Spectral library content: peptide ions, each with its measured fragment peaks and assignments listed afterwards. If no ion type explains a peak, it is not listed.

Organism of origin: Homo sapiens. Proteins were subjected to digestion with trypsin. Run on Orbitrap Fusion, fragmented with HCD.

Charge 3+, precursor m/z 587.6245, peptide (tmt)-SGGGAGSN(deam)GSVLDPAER
141.1020 (4) [internal PA-CO]
145.0605 (4) [internal GS]
158.0926 (3) [y(1)-NH3]
169.0967 (3) [internal PA]
175.1186 (22) [y(1)]
203.0655 (2) [internal SN(deam)]
230.1698 (27) [cleaved tag]
236.6281 (4) [y(4)^2]
242.0764 (8) [internal GSN(deam)-H2O]
260.0872 (4) [internal GSN(deam)]
287.1351 (3) [y(2)-NH3]
298.1395 (2) [internal PAE]
304.1607 (4) [y(2)]
317.2016 (2) [b(1)]
375.1974 (3) [y(3)]
431.2448 (3) [b(3)]
455.2242 (8) [y(4)-NH3]
460.2745 (2) [a(4)]
472.2504 (100) [y(4)]
488.2660 (22) [b(4)]
531.3082 (10) [a(5)]
559.3054 (21) [b(5)]
616.3239 (19) [b(6)]
675.3586 (4) [a(7)]
700.3614 (14) [y(6)]
703.3556 (9) [b(7)]
799.4354 (4) [y(7)]
818.3828 (10) [b(8)]
875.4028 (7) [b(9)]
886.4648 (3) [y(8)]
934.4372 (5) [a(10)]
943.4789 (2) [y(9)]
944.4263 (17) [b(10)-H2O]
945.4182 (5) [b(10)-NH3]
962.4417 (8) [b(10)]
Confidence: 99%

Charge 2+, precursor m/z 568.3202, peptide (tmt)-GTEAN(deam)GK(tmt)
230.1693 (100) [cleaved tag]
287.1909 (12) [b(1)]
360.2442 (7) [a(2)]
376.2749 (19) [y(1)]
388.2379 (11) [b(2)]
433.2971 (58) [y(2)]
517.2793 (10) [b(3)]
548.3234 (7) [y(3)]
559.3152 (13) [precursor-H2O^2]
588.3126 (5) [b(4)]
619.3593 (10) [y(4)]
703.3419 (45) [b(5)]
748.3923 (7) [y(5)]
760.3620 (6) [b(6)]
849.4489 (6) [y(6)]
Confidence: 99%

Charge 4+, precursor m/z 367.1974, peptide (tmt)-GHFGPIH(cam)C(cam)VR
120.0804 (100) [Imm-F]
158.0923 (12) [y(1)-NH3]
175.1184 (35) [y(1)]
212.6287 (9) [b(2)^2]
230.1695 (77) [cleaved tag]
259.1965 (6) [a(1)]
274.1869 (7) [y(2)]
287.1908 (27) [b(1)]
314.6505 (14) [y(4)^2]
363.2000 (4) [b(5)^2]
371.1939 (7) [y(5)^2]
396.2548 (15) [a(2)]
419.7201 (7) [y(6)^2]
424.2500 (33) [b(2)]
434.2147 (31) [y(3)]
448.2310 (11) [y(7)^2]
628.2939 (28) [y(4)]
741.3826 (6) [y(5)]
Confidence: 90%

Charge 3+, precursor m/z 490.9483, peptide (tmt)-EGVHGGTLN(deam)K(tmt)
230.1698 (98) [cleaved tag]
326.6828 (4) [b(4)^2]
355.1942 (4) [b(5)^2]
359.2089 (2) [b(1)]
376.2750 (49) [y(1)]
383.7043 (3) [b(6)^2]
416.2342 (5) [b(2)]
425.2202 (2) [b(7)-H2O^2]
473.2918 (100) [y(2)-H2O]
487.3068 (5) [a(3)]
515.3016 (14) [b(3)]
604.3858 (2) [y(3)]
819.4711 (3) [y(6)]
Confidence: 95%

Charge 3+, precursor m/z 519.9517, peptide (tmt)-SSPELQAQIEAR
158.0920 (9) [y(1)-NH3]
175.1186 (17) [y(1)]
200.1025 (15) [internal QA]
227.1025 (4) [internal PE]
230.1698 (15) [cleaved tag]
246.1548 (32) [y(2)]
317.2027 (7) [b(1)]
375.1974 (12) [y(3)]
386.2220 (5) [b(2)-H2O]
399.2149 (6) [y(7)-H2O^2]
404.2322 (49) [b(2)]
488.2805 (16) [y(4)]
599.3167 (8) [y(5)-NH3]
602.3342 (31) [a(4)]
616.3387 (13) [y(5)]
630.3278 (100) [b(4)]
687.3772 (40) [y(6)]
715.4200 (6) [a(5)]
743.4174 (15) [b(5)]
798.4105 (11) [y(7)-NH3]
815.4352 (10) [y(7)]
871.4713 (4) [b(6)]
928.5209 (4) [y(8)]
Confidence: 99%